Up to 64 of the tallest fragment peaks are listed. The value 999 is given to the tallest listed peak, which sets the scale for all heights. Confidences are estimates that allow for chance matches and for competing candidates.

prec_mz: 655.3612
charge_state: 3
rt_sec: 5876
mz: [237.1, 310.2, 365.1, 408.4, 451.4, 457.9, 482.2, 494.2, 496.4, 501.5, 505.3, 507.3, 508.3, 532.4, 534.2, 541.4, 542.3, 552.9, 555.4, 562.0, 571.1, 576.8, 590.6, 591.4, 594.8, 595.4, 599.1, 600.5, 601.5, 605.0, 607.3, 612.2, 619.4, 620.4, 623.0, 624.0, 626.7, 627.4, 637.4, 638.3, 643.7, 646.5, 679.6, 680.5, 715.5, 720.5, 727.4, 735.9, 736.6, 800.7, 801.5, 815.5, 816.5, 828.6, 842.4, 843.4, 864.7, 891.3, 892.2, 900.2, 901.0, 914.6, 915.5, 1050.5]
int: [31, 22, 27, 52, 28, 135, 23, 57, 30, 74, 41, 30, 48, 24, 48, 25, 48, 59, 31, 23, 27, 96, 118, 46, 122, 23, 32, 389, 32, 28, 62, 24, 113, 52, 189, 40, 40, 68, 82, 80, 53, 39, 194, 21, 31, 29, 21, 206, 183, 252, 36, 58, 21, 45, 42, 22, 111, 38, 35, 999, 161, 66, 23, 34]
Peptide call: (+304.21)-NLSPVVSNELLEQAF
P(correct): 0.90
PTMs: a TMTpro tag on the N-terminus
Elemental formula: C82[13C]7H143N19[15N]2O28
Calculated monoisotopic mass: 1963.0587 Da
Precursor mass error: +1.6 ppm
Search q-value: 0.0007
Taxon: Homo sapiens
Order not shown by the fragments: N1-L2, P4-V5, S7-E9
Ions assigned: y2 (237.1), y3 (365.1), b6++ (457.9), y4 (494.2), b2 (532.4), y5 (607.3), b3 (619.4), b3 M+1 (620.4), b9++ (623.0), b10++ (679.6), y6 (720.5), b11++ (735.9), b12++ (800.7), b5 (815.5), b5 M+1 (816.5), b13++ (864.7), b14++ (900.2), b6 (914.6), b6 M+1 (915.5), y9 (1050.5)

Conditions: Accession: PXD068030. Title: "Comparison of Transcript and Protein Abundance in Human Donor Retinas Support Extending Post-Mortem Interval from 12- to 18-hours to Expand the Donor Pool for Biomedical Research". The origin of the sample is Homo sapiens. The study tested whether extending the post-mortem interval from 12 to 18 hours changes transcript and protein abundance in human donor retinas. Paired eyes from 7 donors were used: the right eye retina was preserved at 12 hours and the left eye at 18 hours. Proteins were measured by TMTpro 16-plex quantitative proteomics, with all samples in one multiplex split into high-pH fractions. For digestion, trypsin was used. Mass spectrometer: Orbitrap Eclipse. Fragmentation method: CID. MS2 resolution: low (0.5 m/z tolerance).